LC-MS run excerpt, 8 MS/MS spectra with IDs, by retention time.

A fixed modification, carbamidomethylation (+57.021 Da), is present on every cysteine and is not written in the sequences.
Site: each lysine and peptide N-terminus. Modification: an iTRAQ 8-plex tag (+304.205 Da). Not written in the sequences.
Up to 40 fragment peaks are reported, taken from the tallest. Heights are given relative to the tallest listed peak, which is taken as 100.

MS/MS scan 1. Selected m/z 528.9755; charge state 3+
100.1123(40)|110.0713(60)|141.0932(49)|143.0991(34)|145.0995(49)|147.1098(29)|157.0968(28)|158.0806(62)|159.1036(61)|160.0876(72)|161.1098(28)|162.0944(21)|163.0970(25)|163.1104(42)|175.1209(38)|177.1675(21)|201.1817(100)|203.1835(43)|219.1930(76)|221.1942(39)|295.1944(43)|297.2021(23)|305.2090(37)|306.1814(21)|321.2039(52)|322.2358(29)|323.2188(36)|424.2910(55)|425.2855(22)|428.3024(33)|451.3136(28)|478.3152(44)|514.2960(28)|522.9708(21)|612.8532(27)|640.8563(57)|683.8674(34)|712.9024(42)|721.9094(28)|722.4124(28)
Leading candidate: TKQEEVSR, 90%
Peak labels:
  175.12 y(1)
  522.97 precursor-H2O³⁺
  612.85 b(5)²⁺

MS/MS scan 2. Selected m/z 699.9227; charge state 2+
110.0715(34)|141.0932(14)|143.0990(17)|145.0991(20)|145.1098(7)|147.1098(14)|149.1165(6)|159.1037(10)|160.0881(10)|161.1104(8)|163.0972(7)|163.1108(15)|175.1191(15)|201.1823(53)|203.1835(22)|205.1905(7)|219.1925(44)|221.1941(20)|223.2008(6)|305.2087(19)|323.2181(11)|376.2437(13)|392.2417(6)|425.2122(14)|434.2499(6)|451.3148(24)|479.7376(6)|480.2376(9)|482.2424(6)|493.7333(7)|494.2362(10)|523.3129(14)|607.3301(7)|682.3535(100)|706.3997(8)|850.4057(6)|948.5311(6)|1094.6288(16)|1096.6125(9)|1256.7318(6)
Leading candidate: SSQVLEK, 90%
Peak labels:
  305.21 whole tag
  392.24 b(1)
  451.31 y(1)
  607.33 b(3)
  706.40 b(4)
  948.53 b(6)

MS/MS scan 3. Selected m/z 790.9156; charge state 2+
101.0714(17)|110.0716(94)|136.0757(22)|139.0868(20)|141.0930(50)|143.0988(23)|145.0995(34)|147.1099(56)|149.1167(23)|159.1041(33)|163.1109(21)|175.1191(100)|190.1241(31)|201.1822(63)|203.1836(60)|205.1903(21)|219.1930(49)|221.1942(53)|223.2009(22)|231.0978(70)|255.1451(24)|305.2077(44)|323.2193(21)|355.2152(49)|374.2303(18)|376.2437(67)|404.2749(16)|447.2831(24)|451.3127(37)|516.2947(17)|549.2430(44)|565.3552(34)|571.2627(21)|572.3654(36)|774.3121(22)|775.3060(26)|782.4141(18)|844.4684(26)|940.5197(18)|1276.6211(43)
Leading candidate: TSEDSIQPFPR, 90%
Peak labels:
  101.07 Q immonium
  175.12 y(1)
  255.15 y(2)-NH3
  516.29 y(4)
  782.41 precursor-NH3²⁺
  844.47 y(7)

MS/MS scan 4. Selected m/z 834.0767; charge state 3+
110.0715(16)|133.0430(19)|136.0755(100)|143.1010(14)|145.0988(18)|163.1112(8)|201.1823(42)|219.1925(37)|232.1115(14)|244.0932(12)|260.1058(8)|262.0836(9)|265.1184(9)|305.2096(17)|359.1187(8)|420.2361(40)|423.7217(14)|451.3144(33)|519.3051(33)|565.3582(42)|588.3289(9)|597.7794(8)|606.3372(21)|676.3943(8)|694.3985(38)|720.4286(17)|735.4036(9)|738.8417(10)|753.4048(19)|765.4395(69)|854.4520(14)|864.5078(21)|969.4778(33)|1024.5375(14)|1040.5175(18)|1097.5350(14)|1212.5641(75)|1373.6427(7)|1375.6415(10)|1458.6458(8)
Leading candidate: DVSFTDAGDYTCVAENK, 99%
Peak labels:
  133.04 C(cam) immonium
  136.08 Y immonium
  232.11 internal CV-CO
  244.09 internal EN
  260.11 internal CV
  262.08 internal TC
  265.12 internal YT
  305.21 whole tag
  359.12 internal DAGD
  420.24 b(1)
  451.31 y(1)
  519.31 b(2)
  565.36 y(2)
  588.33 b(3)-H2O
  606.34 b(3)
  676.39 y(3)-H2O
  694.40 y(3)
  753.40 b(4)
  765.44 y(4)
  854.45 b(5)
  864.51 y(5)
  969.48 b(6)
  1024.54 y(6)
  1040.52 b(7)
  1097.54 b(8)
  1212.56 b(9)
  1458.65 b(11)-H2O

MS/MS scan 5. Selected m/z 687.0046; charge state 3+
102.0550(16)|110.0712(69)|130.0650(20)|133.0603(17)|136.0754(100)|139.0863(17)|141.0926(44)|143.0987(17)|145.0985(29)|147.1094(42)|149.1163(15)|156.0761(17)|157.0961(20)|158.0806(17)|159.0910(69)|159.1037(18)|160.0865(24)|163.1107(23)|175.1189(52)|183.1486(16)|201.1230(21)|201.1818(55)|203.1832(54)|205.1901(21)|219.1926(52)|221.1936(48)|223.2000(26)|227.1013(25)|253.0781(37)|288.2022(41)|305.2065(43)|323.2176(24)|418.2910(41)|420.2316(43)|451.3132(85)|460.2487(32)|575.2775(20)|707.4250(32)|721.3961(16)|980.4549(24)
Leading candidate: TACIDDYEVIDIGDR, 90%
Peak labels:
  102.06 E immonium
  136.08 Y immonium
  175.12 y(1)
  460.25 y(4)
  575.28 y(5)
  980.45 b(6)

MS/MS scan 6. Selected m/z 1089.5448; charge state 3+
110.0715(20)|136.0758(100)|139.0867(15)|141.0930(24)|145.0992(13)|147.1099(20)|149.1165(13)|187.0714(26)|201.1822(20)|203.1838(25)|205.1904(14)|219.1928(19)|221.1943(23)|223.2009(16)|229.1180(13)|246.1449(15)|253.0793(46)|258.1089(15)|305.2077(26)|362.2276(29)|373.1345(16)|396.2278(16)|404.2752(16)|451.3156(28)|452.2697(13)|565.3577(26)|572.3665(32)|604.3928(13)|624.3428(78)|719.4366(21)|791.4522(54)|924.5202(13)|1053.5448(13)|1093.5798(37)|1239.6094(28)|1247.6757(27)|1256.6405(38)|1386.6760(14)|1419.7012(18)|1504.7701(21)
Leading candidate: FLTEEEGEFYNVPCPPEGTDISK, 90%
Peak labels:
  136.08 Y immonium
  451.32 y(1)
  565.36 b(2)
  624.34 y(9)²⁺
  924.52 y(6)
  1053.54 b(6)
  1239.61 b(8)
  1247.68 y(9)
  1386.68 b(9)
  1504.77 y(11)

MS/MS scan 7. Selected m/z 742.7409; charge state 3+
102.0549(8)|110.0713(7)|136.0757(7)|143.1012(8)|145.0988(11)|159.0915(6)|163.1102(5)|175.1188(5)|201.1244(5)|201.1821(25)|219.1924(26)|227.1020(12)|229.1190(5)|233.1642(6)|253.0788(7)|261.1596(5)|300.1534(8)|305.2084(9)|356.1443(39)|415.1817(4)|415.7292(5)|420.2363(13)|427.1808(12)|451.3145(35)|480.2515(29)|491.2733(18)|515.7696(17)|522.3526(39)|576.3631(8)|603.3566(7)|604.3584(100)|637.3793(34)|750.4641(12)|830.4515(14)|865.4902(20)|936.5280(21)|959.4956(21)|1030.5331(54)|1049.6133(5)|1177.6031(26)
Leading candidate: DALPEEAFIADLDAK, 99%
Peak labels:
  102.05 E immonium
  201.12 internal DL-CO
  227.10 internal PE
  229.12 internal DL
  233.16 internal FI-CO
  261.16 internal FI
  300.15 internal IAD
  356.14 internal PEE
  415.18 internal ADLD
  420.24 b(1)
  427.18 internal PEEA
  451.31 y(1)
  491.27 b(2)
  522.35 y(2)
  576.36 a(3)
  604.36 b(3)
  637.38 y(3)
  750.46 y(4)
  830.45 b(5)
  865.49 y(5)
  936.53 y(6)
  959.50 b(6)
  1030.53 b(7)
  1049.61 y(7)
  1177.60 b(8)

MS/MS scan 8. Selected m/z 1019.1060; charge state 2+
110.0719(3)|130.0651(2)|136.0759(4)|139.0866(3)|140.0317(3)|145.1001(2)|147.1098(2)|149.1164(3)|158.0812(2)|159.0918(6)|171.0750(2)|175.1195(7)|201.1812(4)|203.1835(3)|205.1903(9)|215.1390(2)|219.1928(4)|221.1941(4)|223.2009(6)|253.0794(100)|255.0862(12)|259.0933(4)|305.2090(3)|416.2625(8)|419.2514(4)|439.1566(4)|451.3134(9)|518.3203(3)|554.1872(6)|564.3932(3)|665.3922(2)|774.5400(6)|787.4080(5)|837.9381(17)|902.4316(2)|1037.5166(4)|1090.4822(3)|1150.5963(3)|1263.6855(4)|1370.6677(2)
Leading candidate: NVFQEDILPLLK, 90%
Peak labels:
  305.21 whole tag
  419.25 b(1)
  451.31 y(1)
  518.32 b(2)
  564.39 y(2)
  665.39 b(3)
  774.54 y(4)
  1037.52 b(6)
  1150.60 b(7)
  1263.69 b(8)

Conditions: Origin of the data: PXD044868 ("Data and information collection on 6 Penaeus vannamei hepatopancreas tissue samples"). Organism of origin: Penaeus vannamei. Experimental condition: material: hepatopancreas; treatment: white spot syndrome virus infection; time: 12 h post infection. Digested with trypsin. Spectra from Q Exactive HF.